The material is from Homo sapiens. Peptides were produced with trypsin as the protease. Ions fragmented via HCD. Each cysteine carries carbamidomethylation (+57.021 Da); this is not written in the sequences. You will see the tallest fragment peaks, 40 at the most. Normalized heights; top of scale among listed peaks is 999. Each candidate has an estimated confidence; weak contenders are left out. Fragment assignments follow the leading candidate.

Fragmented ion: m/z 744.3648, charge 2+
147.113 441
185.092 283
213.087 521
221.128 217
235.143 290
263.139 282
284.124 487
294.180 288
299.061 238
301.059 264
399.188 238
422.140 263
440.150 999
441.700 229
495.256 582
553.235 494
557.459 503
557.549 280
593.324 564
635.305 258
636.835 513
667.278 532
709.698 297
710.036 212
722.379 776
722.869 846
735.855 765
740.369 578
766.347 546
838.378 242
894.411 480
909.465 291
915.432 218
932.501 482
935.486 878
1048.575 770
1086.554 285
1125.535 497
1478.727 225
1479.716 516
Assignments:
147.113 y(1)
294.180 y(2)
422.140 b(4)-H2O
440.150 b(4)
495.256 y(4)
553.235 b(5)
593.324 y(10)^2+
636.835 y(11)^2+
667.278 b(6)
722.379 y(6)
735.855 prec-NH3^2+
766.347 b(7)
894.411 b(8)
935.486 y(8)
1048.575 y(9)
Candidates, best first:
- (+43.01)-GDSHLNVQVSNFK, probability 0.99
Mods: carbamylation on the N-terminus
Calculated mass: 1486.7165 Da
Precursor error: -0.9 ppm
Backbone bonds with an ion: 10 of 12
Source protein: Protein LYRIC (MTDH, Q86UE4)
Protein's organism: Homo sapiens
Neutral mass: 1486.715 Da